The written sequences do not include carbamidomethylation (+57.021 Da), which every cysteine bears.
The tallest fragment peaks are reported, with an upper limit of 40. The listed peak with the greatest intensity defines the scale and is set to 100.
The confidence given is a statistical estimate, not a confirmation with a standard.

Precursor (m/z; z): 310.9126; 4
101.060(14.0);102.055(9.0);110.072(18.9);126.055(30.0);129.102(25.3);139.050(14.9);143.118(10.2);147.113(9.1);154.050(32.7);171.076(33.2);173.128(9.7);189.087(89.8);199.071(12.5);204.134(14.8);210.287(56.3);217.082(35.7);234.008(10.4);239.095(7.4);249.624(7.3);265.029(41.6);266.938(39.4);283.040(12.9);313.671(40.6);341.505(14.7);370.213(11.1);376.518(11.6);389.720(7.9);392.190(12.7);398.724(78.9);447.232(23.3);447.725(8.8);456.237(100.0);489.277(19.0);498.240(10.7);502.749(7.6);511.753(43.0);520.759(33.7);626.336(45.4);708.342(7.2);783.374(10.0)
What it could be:
* LSEDGLHREGK - very high, 99%
Elemental formula: C51H85N17O19; Precursor error: +0.4 ppm; Explained intensity: 63%; Source protein: Transcription factor ETV6 (ETV6, P41212); Order taken from the database: R8-E9
Ion assignments: 456.237 is y_8^2+ | 189.087 is internal SE-28 | 398.724 is y_7^2+ | 626.336 is y_5 | 511.753 is y_9-18^2+ | 313.671 is y_5^2+ | 217.082 is internal SE | 520.759 is y_9^2+ | 129.102 is y_1-18 | 447.232 is y_8-18^2+ | 489.277 is y_4 | 110.072 is Imm-H | 204.134 is y_2 | 199.071 is internal SE-18 | 376.518 is y_10^3+ | 370.213 is y_6^2+ | 173.128 is a_2 | 147.113 is y_1 | 102.055 is Imm-E | 447.725 is y_8-17^2+ | 389.720 is y_7-18^2+

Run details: Derived from Homo sapiens. Recorded for this sample: strain: U2OS; material: cells; extract: SUMO-modified peptides enriched; method: Q Exactive HF, fractionated; fraction: fraction 0. The digesting enzyme was trypsin. The technique used to fragment the peptides was HCD.